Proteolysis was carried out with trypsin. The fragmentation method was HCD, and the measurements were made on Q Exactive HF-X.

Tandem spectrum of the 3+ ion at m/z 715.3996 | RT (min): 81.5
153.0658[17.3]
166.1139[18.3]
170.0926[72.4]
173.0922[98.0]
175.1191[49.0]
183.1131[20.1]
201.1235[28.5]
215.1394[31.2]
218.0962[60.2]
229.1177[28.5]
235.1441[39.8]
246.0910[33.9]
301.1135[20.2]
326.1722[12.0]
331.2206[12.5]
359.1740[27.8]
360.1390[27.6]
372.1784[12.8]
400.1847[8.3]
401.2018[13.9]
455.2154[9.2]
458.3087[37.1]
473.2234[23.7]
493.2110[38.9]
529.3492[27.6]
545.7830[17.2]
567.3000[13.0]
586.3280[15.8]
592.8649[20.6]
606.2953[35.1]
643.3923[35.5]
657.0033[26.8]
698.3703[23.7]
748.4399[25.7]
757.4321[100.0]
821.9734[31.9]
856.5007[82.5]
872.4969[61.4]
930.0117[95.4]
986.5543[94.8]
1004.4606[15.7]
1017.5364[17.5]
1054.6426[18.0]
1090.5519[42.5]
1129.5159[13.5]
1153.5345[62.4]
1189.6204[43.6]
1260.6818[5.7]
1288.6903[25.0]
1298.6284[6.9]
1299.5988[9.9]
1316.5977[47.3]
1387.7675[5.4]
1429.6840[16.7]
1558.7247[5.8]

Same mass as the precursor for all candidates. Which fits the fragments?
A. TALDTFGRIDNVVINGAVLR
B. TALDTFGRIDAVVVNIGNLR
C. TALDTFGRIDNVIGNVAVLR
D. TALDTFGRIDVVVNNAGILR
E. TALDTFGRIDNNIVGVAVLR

The answer is D. How many b and y ions does each candidate match? 12 for A, 12 for B, 12 for C, 19 for D and 12 for E.

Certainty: 99%
Peaks accounted for: 173.0922 (b2); 175.1191 (y1); 201.1235 (LD-CO internal); 229.1177 (LD internal); 401.2018 (b4); 458.3087 (y4); 529.3492 (y5); 545.7830 (b10++); 643.3923 (y6); 748.4399 (y14++); 757.4321 (y7); 821.9734 (y15++); 856.5007 (y8); 872.4969 (y16++); 930.0117 (y17++); 986.5543 (y18++); 1054.6426 (y10); 1090.5519 (b10); 1189.6204 (b11); 1288.6903 (b12); 1387.7675 (b13)